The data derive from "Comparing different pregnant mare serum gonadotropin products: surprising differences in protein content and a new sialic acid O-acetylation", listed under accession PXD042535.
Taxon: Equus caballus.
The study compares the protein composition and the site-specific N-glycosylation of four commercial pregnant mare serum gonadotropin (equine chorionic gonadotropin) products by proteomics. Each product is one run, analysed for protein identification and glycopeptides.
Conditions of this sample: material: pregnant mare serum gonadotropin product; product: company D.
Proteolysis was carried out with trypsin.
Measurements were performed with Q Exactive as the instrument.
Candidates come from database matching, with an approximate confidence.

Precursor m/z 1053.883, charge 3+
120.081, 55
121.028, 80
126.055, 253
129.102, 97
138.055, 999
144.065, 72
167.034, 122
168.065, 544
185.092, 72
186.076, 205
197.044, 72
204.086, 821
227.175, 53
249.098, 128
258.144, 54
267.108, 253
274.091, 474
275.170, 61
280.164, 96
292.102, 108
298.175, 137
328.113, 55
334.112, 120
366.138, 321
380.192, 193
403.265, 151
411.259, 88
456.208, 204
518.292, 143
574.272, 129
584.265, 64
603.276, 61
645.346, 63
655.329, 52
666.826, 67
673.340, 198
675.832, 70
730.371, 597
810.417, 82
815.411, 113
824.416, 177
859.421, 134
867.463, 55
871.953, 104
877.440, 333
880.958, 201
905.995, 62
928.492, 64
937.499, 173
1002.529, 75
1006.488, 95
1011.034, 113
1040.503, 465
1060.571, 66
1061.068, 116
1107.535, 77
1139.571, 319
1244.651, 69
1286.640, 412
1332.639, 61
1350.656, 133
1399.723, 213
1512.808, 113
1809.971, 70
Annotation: 275.170 y2 +QK, 403.265 y3 +K, 518.292 y4 +D, 730.371 y6 +PD, 877.440 y7 +F, 1040.503 y8 +Y, 1139.571 y9 +V, 1286.640 y10 +F, 1399.723 y11 +L, 1512.808 y12 +I, 1809.971 y15 +PSI, 267.108 b2 +EH, 380.192 b3 +I, 574.272 b5 +GH, 673.340 b6 +V, 859.421 b7 +W, 1006.488 b8 +F, 1107.535 b9 +T, 1350.656 b11 +KD, 675.832 b11++, 824.416 b14++ +PSI, 880.958 b15++ +I, 937.499 b16++ +L, 1011.034 b17++ +F, 1060.571 b18++ +V, 129.102 y1-H2O, 258.144 y2-NH3, 249.098 b2-H2O, 655.329 b6-H2O, 1332.639 b11-H2O, 666.826 b11-H2O++, 815.411 b14-H2O++, 871.953 b15-H2O++, 928.492 b16-H2O++, 1002.529 b17-NH3++, 645.346 a6, 185.092 internal PS, 227.175 internal II, 280.164 internal PSI-H2O, 298.175 internal PSI, 328.113 internal PDD, 411.259 internal PSII, 456.208 internal PDDK, 584.265 internal PDDKQ, 120.081 imm(F), 1061.068 b18++ M+1
Potential peptides:
1. EHIGHVWFTKDPSIILFVYFPDDKQK (prob. 99%)
Mods: none
Calculated monoisotopic mass: 3158.6229 Da
Matched intensity: 60%
Cleavages seen: 18 of 25
Measured neutral mass: 3158.627 Da